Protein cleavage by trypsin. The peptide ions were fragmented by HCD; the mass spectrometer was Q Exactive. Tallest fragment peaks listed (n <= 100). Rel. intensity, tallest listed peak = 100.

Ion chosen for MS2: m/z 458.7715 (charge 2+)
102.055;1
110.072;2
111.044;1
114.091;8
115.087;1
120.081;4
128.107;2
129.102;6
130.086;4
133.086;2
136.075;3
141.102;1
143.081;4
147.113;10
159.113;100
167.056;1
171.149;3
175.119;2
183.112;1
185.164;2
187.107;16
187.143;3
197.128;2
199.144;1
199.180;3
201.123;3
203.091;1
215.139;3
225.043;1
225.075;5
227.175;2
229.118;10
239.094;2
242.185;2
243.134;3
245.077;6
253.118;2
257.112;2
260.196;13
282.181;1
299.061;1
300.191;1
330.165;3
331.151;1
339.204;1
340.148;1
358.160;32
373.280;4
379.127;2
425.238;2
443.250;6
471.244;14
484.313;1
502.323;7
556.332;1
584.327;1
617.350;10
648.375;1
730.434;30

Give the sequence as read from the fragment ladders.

The precursor is at m/z 458.7715, its charge is 2+, and its neutral mass is 915.528 Da.

y series read C-terminus first; origin at water plus a proton (19.018):
y1 147.113: +128.095 = K
y2 260.196: +113.083 = L/I
y3 373.280: +113.084 = L/I
y4 502.323: +129.043 = E
y5 617.350: +115.027 = D
y6 730.434: +113.084 = L/I
Delta (MH+ - last y): 186.10 = a gap, perhaps S + V

Take a proton (1.007) as the start and read the b series from the N-terminus:
b2 187.107: +186.100 = a gap, perhaps S + V
b3 300.191: +113.084 = L/I

That gives (186.100 Da)LDELLK; these steps do not settle the rest. Mass does not tell L from I, so L stands for either.

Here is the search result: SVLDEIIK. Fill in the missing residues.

186.100 = SV (calculated 186.100)
Whole peptide: calculated 915.528 Da, measured 915.528.

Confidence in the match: 0.99
Peak annotations:
102.055	E immonium
129.102	y1-H2O
130.086	y1-NH3
147.113	y1
159.113	a2
187.107	b2
199.180	int. II-CO
201.123	int. LD-CO
215.139	int. EI-CO
227.175	int. II
229.118	int. LD
242.185	y2-H2O
243.134	int. EI
245.077	int. DE
260.196	y2
282.181	b3-H2O
300.191	b3
340.148	int. LDE-H2O
358.160	int. LDE
373.280	y3
471.244	int. LDEI
484.313	y4-H2O
502.323	y4
617.350	y5
730.434	y6